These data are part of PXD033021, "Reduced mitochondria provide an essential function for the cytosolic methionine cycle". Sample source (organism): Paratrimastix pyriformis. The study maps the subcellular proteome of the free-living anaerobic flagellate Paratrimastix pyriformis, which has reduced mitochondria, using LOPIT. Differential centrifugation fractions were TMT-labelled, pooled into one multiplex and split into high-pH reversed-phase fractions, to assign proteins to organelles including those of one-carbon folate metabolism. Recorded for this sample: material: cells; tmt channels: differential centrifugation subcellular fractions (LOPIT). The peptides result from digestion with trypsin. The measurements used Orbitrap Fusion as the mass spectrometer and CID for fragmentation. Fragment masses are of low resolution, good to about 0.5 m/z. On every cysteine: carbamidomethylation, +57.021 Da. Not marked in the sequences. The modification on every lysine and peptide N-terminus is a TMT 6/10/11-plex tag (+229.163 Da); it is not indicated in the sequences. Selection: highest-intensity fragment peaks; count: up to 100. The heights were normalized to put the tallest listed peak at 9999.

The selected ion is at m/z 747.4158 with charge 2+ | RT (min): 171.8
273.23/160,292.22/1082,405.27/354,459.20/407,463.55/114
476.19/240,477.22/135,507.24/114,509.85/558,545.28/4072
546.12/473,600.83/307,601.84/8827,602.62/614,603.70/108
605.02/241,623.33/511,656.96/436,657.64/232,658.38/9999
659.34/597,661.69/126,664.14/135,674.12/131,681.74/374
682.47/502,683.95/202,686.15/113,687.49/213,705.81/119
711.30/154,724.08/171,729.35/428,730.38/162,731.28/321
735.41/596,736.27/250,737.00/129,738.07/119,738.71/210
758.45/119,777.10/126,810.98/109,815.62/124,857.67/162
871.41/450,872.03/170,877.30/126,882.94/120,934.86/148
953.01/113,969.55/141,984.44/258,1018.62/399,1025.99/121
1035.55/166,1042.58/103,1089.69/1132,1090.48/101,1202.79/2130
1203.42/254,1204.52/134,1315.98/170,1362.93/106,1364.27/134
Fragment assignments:
* 292.22 = y2
* 405.27 = y3
* 459.20 = b3
* 476.19 = y4
* 623.33 = y5
* 657.64 = b5
* 871.41 = b7
* 1018.62 = b8
* 1089.69 = b9
* 1202.79 = b10
Leading candidate: ASAPTTLFALLC [good]
PTMs: only the fixed ones; Calculated mass: 1492.8162 Da; Precursor mass error: +0.5 ppm; Cleavages seen: 6 of 11; Protein match: Cullin-associated NEDD8-dissociated protein 1 (PAPYR_1660, A0ABQ8UUC3); Position in protein: 894-905